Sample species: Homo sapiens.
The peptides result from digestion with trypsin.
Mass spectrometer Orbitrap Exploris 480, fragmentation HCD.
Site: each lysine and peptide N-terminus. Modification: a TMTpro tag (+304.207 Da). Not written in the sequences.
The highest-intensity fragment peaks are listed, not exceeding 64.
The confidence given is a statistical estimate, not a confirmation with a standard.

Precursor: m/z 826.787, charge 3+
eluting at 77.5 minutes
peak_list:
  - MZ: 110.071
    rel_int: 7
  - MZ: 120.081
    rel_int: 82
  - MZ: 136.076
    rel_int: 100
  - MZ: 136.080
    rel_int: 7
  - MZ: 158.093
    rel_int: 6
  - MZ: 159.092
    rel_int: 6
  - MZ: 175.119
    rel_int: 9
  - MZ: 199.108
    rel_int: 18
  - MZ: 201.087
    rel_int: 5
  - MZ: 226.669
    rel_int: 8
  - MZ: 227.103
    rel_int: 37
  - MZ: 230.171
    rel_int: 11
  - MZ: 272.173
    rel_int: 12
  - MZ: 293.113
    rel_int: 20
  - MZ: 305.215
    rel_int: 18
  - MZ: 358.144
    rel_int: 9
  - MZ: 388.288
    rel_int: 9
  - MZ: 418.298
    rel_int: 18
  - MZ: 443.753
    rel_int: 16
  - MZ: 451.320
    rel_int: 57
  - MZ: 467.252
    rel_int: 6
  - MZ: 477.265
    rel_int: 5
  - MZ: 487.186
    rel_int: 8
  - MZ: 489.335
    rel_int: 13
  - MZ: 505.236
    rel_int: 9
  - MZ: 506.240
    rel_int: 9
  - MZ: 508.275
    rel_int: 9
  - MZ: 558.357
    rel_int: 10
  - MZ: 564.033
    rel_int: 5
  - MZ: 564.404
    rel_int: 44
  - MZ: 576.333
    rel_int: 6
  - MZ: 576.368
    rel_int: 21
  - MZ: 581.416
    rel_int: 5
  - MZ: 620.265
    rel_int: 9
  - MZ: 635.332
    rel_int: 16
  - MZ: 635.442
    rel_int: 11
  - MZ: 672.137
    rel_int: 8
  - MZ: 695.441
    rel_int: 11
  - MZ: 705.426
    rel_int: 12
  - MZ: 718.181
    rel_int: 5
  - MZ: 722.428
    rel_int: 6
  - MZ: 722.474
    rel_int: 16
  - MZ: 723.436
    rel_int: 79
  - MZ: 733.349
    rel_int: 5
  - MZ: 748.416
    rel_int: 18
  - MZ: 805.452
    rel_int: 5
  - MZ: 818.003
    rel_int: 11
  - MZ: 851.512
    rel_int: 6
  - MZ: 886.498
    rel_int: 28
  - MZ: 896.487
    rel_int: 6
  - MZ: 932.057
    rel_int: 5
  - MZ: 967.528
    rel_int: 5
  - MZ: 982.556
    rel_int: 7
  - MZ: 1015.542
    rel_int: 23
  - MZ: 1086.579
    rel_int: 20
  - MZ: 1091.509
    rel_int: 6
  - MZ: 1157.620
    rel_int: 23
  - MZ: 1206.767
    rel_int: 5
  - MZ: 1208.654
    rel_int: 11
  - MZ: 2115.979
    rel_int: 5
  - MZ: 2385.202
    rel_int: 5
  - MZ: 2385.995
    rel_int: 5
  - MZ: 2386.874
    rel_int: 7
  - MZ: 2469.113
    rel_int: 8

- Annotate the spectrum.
  120.081 Imm-F, 136.076 Imm-Y, 199.108 int. PE-CO, 201.087 int. EA, 227.103 int. PE, 293.113 int. YE, 305.215 tag ion, 358.144 int. PEM, 418.298 b1, 451.320 y1, 487.186 int. PEME, 489.335 b2, 558.357 b3-H2O, 564.404 y2, 576.368 b3, 635.442 y3, 695.441 a4, 705.426 b4-H2O, 722.474 y4, 723.436 b4, 851.512 y5, 886.498 b5, 982.556 y6, 1015.542 b6, 1086.579 b7, 1157.620 b8, 1208.654 y8

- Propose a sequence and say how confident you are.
  LASFYEAAIPEMESAIK [confident, 99%]